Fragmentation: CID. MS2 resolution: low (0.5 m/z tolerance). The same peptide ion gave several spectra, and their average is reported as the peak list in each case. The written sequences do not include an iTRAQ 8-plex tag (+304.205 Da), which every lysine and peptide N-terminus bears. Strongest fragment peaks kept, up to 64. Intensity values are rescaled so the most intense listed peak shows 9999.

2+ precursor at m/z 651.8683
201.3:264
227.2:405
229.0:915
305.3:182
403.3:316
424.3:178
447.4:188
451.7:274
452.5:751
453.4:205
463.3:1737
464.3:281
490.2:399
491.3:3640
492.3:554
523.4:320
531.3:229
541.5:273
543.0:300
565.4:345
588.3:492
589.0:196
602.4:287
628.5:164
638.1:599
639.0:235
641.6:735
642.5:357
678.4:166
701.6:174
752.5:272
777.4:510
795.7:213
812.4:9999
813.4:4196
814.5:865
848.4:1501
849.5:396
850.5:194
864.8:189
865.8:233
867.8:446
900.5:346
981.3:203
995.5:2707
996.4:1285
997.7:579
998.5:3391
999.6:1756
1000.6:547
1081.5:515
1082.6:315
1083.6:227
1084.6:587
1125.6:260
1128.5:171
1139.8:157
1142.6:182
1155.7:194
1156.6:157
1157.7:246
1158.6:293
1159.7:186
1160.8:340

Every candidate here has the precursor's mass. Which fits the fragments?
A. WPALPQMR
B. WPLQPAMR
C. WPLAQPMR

Choice C (WPLAQPMR).

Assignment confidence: 0.99
Annotation:
y7 812.4
y7 iso1 813.4
b1 491.3
a1 463.3
b6 997.7
b1 iso1 492.3
b2 588.3
b5 900.5
y3 403.3
y5 602.4
y4 531.3